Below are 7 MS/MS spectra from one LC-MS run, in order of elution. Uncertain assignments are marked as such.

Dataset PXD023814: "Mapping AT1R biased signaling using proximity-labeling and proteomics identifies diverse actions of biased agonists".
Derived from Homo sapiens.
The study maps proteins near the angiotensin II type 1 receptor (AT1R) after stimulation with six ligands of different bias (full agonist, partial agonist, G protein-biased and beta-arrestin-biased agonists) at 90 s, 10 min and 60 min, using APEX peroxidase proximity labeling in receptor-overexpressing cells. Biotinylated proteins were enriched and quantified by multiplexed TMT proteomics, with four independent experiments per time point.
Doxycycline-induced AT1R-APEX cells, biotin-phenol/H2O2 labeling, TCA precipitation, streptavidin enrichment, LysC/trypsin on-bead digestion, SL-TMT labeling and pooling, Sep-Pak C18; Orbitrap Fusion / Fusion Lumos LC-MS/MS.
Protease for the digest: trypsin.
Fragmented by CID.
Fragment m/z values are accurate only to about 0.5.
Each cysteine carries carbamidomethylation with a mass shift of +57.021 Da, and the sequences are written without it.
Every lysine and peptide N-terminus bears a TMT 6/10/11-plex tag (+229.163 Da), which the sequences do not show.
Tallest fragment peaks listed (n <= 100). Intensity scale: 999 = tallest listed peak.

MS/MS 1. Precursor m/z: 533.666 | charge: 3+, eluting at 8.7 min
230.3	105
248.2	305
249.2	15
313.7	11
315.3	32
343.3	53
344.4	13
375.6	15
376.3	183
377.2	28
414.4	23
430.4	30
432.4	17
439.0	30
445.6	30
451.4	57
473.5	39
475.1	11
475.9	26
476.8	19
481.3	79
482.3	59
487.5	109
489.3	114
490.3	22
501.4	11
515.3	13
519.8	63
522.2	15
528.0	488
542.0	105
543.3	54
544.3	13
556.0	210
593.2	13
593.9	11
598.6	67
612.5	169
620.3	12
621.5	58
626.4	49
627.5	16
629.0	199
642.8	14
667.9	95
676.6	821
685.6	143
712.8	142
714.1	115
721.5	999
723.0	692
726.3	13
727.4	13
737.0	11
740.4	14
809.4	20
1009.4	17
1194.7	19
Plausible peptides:
- DDGKVHLK (possible)
Peak identities: parent-H2O+++ 528.0 | b6++ 556.0 | y1 376.3 | b7++ 612.5 | y2 or a3 489.3 | b5++ 487.5 | y5++ 542.0 | y3 626.4 | y1 13C 377.2 | y3 13C 627.5

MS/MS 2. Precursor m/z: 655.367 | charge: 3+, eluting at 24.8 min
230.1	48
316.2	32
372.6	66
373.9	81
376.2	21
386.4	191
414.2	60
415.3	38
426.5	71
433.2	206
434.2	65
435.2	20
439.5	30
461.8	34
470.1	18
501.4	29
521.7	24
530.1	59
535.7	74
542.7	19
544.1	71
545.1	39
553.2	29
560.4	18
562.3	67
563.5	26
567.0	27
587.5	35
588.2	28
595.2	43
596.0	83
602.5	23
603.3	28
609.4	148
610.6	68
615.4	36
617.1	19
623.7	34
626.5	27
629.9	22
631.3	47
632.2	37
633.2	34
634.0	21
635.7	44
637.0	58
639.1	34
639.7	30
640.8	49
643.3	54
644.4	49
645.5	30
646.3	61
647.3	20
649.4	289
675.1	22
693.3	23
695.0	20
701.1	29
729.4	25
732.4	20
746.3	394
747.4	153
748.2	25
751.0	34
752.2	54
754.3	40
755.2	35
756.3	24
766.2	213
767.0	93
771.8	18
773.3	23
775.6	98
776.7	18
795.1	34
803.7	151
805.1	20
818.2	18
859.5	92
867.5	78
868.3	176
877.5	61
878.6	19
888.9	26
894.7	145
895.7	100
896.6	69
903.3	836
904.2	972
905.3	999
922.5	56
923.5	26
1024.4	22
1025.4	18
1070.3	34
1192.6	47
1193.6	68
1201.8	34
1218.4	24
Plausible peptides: no peptide assigned

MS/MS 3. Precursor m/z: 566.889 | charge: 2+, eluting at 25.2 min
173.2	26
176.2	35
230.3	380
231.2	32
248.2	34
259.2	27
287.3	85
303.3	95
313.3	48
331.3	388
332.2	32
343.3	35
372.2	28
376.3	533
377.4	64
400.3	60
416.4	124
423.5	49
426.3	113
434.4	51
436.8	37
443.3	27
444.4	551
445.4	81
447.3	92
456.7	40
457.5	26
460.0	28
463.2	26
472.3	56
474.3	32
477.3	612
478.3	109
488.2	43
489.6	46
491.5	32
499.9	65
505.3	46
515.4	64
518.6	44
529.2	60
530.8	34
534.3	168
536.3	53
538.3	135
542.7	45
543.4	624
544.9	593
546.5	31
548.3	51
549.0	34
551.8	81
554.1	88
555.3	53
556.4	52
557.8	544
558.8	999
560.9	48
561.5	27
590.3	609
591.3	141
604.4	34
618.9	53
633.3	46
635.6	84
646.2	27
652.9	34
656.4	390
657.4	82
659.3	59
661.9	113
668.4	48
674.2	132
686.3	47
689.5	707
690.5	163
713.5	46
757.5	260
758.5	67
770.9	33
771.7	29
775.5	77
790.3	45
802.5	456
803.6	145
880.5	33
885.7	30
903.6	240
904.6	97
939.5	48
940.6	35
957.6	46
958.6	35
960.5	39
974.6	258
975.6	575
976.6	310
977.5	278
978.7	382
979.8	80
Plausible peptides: unidentified

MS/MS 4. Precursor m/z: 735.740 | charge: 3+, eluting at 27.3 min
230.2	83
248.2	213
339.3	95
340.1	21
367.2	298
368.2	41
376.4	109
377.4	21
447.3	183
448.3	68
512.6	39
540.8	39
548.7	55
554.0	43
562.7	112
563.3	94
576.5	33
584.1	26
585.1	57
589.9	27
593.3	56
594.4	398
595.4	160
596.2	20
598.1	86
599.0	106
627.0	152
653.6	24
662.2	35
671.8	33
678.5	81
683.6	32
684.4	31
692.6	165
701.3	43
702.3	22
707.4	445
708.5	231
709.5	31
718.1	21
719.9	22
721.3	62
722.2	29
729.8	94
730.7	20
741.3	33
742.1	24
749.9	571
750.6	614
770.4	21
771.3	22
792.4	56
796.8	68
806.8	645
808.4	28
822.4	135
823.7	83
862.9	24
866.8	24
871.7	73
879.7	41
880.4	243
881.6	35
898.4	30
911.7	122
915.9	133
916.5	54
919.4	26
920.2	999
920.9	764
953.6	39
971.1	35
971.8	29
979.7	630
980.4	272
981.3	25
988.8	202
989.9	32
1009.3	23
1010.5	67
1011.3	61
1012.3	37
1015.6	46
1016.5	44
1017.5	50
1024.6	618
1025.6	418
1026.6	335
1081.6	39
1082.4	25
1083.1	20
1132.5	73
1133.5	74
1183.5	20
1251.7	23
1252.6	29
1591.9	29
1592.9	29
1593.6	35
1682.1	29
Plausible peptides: unassigned

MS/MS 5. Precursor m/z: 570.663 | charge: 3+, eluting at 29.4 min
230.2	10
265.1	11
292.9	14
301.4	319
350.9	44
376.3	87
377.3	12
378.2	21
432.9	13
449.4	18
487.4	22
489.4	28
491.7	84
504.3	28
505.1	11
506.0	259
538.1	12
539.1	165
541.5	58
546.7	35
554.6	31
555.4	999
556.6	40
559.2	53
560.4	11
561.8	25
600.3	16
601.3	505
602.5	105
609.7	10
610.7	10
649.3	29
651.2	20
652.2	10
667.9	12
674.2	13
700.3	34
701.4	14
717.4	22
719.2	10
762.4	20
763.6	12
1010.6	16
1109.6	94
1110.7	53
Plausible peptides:
- LHMDNGLVPQK (probable)
Peak identities: b8++ 555.4 | y3 601.3 | y3++ 301.4 | b7++ 506.0 | y3 13C 602.5 | b8 1109.6 | y1 376.3 | y8-H2O++ 541.5 | b8 13C 1110.7 | y4++ 350.9 | y4 700.3 | y2 504.3 | y4 13C 701.4 | y1 13C 377.3 | y2 13C 505.1

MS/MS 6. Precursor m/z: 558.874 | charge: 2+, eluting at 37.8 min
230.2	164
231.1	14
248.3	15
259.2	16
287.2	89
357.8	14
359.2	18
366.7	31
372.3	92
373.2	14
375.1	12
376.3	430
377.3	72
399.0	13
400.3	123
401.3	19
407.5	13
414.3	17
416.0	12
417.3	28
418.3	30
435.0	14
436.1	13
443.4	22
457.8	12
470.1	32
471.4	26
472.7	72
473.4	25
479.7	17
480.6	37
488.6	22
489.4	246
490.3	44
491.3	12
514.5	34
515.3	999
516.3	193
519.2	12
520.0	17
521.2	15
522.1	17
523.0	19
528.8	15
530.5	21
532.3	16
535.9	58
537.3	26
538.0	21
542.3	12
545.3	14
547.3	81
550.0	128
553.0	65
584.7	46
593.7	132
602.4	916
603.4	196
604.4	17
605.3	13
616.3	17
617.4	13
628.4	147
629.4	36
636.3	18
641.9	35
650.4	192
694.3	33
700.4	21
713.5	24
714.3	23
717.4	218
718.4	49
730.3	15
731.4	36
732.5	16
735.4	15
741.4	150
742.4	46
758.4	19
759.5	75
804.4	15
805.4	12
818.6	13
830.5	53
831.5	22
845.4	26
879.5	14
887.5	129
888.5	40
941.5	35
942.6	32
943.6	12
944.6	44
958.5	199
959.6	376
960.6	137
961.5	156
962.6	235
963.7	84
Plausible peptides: unidentified

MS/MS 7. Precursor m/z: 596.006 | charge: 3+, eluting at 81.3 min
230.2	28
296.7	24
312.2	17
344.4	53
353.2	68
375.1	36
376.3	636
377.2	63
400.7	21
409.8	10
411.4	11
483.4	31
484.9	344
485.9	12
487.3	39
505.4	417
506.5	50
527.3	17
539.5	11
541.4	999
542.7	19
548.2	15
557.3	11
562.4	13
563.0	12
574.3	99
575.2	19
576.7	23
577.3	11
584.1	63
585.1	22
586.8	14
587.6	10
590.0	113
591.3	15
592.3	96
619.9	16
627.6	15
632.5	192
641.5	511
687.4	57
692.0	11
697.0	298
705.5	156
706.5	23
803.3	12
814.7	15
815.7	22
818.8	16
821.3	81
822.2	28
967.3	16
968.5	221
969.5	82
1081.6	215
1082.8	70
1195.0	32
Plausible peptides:
- SWFGNFISLEK (possible)
- SWFGNFILSEK (unlikely)
The peaks leave doubt about the order of one residue pair.
Peak identities for the leading candidate: b7++ 541.4 | y1 376.3 | b9++ 641.5 | y2 505.4 | b6++ 484.9 | b10-H2O++ 697.0 | b6 968.5 | b7 1081.6 | b9-H2O++ 632.5 | y4 705.5 | parent-H2O+++ 590.0 | b6 13C 969.5 | b5 821.3 | b7 13C 1082.8 | y4++ 353.2 | y1 13C 377.2 | y4-H2O 687.4 | y2 13C 506.5 | y2-H2O 487.3 | y6++ 483.4 | b5 13C 822.2 | y4 13C 706.5